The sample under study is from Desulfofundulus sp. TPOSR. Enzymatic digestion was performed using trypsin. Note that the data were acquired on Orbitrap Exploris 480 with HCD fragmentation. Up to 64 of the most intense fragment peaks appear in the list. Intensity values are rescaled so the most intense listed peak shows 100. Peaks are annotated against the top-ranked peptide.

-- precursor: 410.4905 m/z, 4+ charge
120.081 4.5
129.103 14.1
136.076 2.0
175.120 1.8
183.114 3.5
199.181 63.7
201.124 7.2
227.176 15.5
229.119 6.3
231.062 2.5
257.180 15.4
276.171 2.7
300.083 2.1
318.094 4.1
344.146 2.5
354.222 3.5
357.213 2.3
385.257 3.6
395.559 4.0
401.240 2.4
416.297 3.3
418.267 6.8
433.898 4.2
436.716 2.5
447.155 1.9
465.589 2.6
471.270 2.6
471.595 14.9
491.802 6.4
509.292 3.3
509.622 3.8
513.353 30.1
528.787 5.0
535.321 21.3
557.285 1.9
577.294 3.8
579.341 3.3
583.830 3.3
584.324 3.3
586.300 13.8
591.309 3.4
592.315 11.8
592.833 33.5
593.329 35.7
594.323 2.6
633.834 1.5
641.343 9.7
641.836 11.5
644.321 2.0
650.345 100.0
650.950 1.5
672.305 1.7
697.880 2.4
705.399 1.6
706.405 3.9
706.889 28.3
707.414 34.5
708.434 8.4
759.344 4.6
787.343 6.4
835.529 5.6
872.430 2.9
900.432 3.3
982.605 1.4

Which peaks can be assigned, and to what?
y3 +LRK 416.297
y4 +P 513.353
y4++ 257.180
y6++ +GH 354.222
y7 +K 835.529
y7++ 418.267
y8 +F 982.605
y8++ 491.802
y9++ +S 535.321
y9+++ 357.213
y10++ +D 592.833
y10+++ 395.559
y11++ +D 650.345
y11+++ 433.898
y12++ +L 706.889
y12+++ 471.595
y13+++ +L 509.292
b2 +IL 227.176
y1-H2O 129.103
y10-H2O++ 583.830
y10-NH3++ 584.324
y11-H2O++ 641.343
y11-NH3++ 641.836
y12-H2O++ 697.880
a2 199.181
int LD-CO 201.124
int LD 229.119
int DD 231.062
int FK 276.171
int DDS-H2O 300.083
int DDS 318.094
int LDD 344.146
imm F 120.081
y13+++ iso1 509.622
y10++ iso1 593.329

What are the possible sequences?
ILLDDSFKGHPLRK (near certain)

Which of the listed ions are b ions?
b2.

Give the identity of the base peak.
The peak at m/z 650.345 belongs to y11++, i.e. the last 11 residues (DDSFKGHPLRK), charge 2+.